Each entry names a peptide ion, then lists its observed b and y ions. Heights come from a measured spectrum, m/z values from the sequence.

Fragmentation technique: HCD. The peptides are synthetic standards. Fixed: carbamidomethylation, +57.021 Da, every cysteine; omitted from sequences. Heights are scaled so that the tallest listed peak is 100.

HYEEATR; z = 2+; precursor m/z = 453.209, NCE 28
| 768.3522 | 100 | (y6);
| 605.2889 | 62 | (y5);
| 301.1295 | 36 | (b2);
| 476.2463 | 15 | (y4);
| 347.2037 | 6 | (y3);
| 175.1190 | 4 | (y1)

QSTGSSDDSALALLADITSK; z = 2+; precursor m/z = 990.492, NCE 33
| 747.4247 | 100 | (y7);
| 931.5459 | 86 | (y9);
| 634.3406 | 79 | (y6);
| 860.5088 | 75 | (y8);
| 335.1925 | 73 | (y3);
| 448.2766 | 49 | (y4);
| 563.3035 | 46 | (y5);
| 234.1448 | 42 | (y2);
| 1044.6299 | 41 | (y10);
| 1202.6991 | 36 | (y12);
| 216.0979 | 30 | (b2);
| 1519.7850 | 27 | (y15);
| 147.1128 | 26 | (y1);
| 1115.6670 | 22 | (y11);
| 1432.7529 | 19 | (y14);
| 1317.7261 | 18 | (y13);
| 317.1456 | 14 | (b3);
| 1606.8170 | 13 | (y16)

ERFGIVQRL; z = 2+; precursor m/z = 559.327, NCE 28
| 494.8062 | 100 | (y8 2+);
| 493.7802 | 38 | (b8 2+);
| 832.5040 | 18 | (y7);
| 515.3300 | 13 | (y4);
| 286.1510 | 13 | (b2);
| 702.3933 | 10 | (b6);
| 685.4355 | 8 | (y6);
| 603.3250 | 8 | (b5);
| 830.4519 | 6 | (b7);
| 416.2616 | 5 | (y3);
| 288.2030 | 3 | (y2);
| 628.4141 | 2 | (y5);
| 416.7556 | 2 | (y7 2+);
| 132.1019 | 2 | (y1);
| 433.2194 | 1 | (b3);
| 490.2408 | 1 | (b4);
| 351.7003 | 1 | (b6 2+);
| 415.7296 | 1 | (b7 2+)

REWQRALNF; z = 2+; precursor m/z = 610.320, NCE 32
| 527.7807 | 100 | (b8 2+);
| 934.4894 | 77 | (y7);
| 378.6986 | 68 | (b5 2+);
| 1063.5320 | 59 | (y8);
| 280.1292 | 39 | (y2);
| 600.2889 | 36 | (b4);
| 166.0863 | 35 | (y1);
| 286.1510 | 32 | (b2);
| 470.7592 | 31 | (b7 2+);
| 472.2303 | 23 | (b3);
| 414.2172 | 22 | (b6 2+);
| 748.4100 | 12 | (y6);
| 756.3900 | 10 | (b5);
| 620.3515 | 9 | (y5)

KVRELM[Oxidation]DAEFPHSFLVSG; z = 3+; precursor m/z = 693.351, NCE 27
| 163.0713 | 100 | (y2);
| 908.9562 | 78 | (b15 2+);
| 958.4904 | 52 | (b16 2+);
| 959.4979 | 36 | (b8);
| 852.4141 | 25 | (b14 2+);
| 778.8799 | 13 | (b13 2+);
| 544.7739 | 12 | (b9 2+);
| 262.1397 | 10 | (y3);
| 480.2526 | 9 | (b8 2+);
| 735.3639 | 9 | (b12 2+);
| 618.3081 | 8 | (b10 2+);
| 444.7340 | 7 | (b7 2+);
| 1235.6089 | 5 | (b10);
| 387.2206 | 3 | (b6 2+);
| 990.5043 | 3 | (y9);
| 1088.5405 | 2 | (b9);
| 888.4608 | 2 | (b7);
| 666.8345 | 2 | (b11 2+);
| 773.4338 | 2 | (b6);
| 228.1707 | 1 | (b2);
| 495.7558 | 1 | (y9 2+);
| 626.3984 | 1 | (b5);
| 257.1608 | 1 | (b4 2+)

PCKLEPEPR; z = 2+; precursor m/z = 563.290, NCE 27
| 498.2671 | 100 | (y4);
| 272.1717 | 100 | (y2);
| 258.0907 | 89 | (b2);
| 740.3937 | 87 | (y6);
| 868.4887 | 76 | (y7);
| 514.7633 | 70 | (y8 2+);
| 628.3123 | 64 | (b5);
| 854.4077 | 58 | (b7);
| 627.3097 | 55 | (y5);
| 499.2697 | 54 | (b4);
| 386.1856 | 35 | (b3);
| 175.1190 | 17 | (y1);
| 434.7480 | 14 | (y7 2+);
| 1028.5193 | 12 | (y8);
| 725.3651 | 5 | (b6)

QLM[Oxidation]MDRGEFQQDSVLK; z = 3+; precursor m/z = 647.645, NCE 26
| 850.3925 | 100 | (y14 2+);
| 776.8748 | 82 | (y13 2+);
| 689.3828 | 55 | (y6);
| 711.3546 | 41 | (y12 2+);
| 817.4414 | 25 | (y7);
| 147.1128 | 23 | (y1);
| 446.2973 | 22 | (y4);
| 260.1969 | 22 | (y2);
| 561.3243 | 21 | (y5);
| 653.8411 | 15 | (y11 2+);
| 964.5098 | 15 | (y8);
| 242.1499 | 14 | (b2);
| 906.9346 | 12 | (y15 2+);
| 482.7585 | 12 | (y8 2+);
| 409.2243 | 6 | (y7 2+);
| 345.1951 | 6 | (y6 2+);
| 359.2653 | 2 | (y3);
| 791.8348 | 2 | (b13 2+);
| 389.1853 | 2 | (b3);
| 626.7761 | 2 | (b10 2+);
| 489.2126 | 2 | (b8 2+)